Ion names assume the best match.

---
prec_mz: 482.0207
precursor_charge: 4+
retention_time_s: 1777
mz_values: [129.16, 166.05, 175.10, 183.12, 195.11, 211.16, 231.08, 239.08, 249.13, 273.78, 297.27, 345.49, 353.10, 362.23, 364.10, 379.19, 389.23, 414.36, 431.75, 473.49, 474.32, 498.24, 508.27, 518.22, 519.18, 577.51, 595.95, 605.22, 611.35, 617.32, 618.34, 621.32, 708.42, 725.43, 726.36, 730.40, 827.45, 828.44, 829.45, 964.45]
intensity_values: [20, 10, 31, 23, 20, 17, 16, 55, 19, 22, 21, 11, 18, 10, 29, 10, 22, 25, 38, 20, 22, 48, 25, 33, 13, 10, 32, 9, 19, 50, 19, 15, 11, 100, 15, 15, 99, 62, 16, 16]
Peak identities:
y1 175.10
y3++ 195.11
b2-NH3 249.13
b3-NH3 362.23
b3 379.19
y3 389.23
y7++ 414.36
b4 508.27
y4 518.22
y4 M+1 519.18
y10++ 595.95
y5 617.32
y5 M+1 618.34
b5 621.32
y6 730.40
y7 827.45
y7 M+1 828.44
y8 964.45
Ranked matches:
#1 KHLEINPEHPIVETLR | secure
Modified residues: none
Theoretical neutral mass: 1924.0530 Da
Error: +0.3 ppm

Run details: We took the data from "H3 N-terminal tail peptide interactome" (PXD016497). The sample comes from Xenopus laevis. Experimental condition: material: egg extract; extract: biotinylated H3.3 N-terminal tail peptide pull-down, streptavidin beads. Cleavage enzyme: trypsin. Which instrument and fragmentation? Orbitrap Fusion and HCD. Fragment m/z values are accurate only to about 0.5.